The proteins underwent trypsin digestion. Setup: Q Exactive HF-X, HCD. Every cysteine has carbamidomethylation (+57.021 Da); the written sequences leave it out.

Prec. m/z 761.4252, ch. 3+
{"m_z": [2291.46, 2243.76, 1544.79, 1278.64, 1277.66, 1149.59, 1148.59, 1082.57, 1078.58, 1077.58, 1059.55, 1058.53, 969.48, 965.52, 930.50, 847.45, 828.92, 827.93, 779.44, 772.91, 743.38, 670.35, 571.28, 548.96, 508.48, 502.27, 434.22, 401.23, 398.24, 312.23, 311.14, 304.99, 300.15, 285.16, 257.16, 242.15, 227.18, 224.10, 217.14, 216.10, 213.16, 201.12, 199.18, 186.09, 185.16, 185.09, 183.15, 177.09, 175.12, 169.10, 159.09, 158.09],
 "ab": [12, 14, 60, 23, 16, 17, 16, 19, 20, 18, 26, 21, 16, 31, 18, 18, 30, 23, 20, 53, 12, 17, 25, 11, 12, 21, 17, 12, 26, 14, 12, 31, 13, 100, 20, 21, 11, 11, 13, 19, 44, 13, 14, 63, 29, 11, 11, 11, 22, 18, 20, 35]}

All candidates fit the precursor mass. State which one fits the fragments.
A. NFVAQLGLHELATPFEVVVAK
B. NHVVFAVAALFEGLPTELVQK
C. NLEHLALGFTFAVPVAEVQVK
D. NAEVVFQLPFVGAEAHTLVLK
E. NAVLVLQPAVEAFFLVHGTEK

E (NAVLVLQPAVEAFFLVHGTEK). Looking at matched b and y ions, we get 0 for A, 0 for B, 0 for C, 1 for D and 12 for E.

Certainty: high
Matched peaks: y4 (434.22) | y5 (571.28) | y6 (670.35) | y8 (930.50) | y9 (1077.58) | y10 (1148.59) | y11 (1277.66) | y14 (1544.79) | y14(2+) (772.91) | b2 (186.09) | b3 (285.16) | b4 (398.24) | y9-H2O (1059.55) | y15-H2O(2+) (827.93) | a2 (158.09) | a3 (257.16) | internal PA (169.10) | internal VL-CO (185.16) | internal VL (213.16) | internal LQ (242.15) | internal AVE (300.15) | internal VLV (312.23) | y9 iso1 (1078.58) | y10 iso1 (1149.59)